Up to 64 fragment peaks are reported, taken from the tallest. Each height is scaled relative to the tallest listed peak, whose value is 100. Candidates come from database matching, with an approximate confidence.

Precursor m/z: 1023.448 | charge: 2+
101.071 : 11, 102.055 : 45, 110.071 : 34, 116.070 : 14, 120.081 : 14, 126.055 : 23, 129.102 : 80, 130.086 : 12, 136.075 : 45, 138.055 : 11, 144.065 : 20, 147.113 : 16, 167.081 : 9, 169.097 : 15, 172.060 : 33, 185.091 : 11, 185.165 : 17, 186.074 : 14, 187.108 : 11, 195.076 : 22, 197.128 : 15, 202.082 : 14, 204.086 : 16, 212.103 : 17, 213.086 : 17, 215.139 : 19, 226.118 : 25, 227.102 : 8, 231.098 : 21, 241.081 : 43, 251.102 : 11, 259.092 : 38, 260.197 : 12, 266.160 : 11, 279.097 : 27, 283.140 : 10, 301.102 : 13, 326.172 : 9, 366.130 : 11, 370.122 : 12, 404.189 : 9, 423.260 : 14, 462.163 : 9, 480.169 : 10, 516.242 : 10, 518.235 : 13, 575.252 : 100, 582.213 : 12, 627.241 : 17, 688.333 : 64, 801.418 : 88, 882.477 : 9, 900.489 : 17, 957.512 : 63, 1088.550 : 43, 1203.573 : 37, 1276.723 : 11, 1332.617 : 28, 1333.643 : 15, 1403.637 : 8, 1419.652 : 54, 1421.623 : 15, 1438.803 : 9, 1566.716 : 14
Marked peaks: 102.055 = E immonium | 120.081 = F immonium | 136.075 = Y immonium | 202.082 = int(SN) | 251.102 = a2 | 279.097 = b2 | 366.130 = b3 | 404.189 = y3 | 462.163 = b4-H2O | 480.169 = b4 | 518.235 = y4 | 575.252 = y5 | 627.241 = b5 | 688.333 = y6 | 801.418 = y7 | 882.477 = y8-H2O | 900.489 = y8 | 957.512 = y9 | 1088.550 = y10 | 1203.573 = y11 | 1332.617 = y12 | 1419.652 = y13 | 1566.716 = y14
Likeliest peptide: YDSNFSEDMGVLLGNNRD (99%)
PTMs: none
Calculated mass: 2044.8796 Da
Share of listed intensity explained: 50%
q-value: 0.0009

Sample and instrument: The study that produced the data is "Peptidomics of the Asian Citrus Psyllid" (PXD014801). The sample comes from Diaphorina citri. Data were acquired on peptides that had not been treated with a protease. Note that the instrument was Orbitrap Fusion Lumos.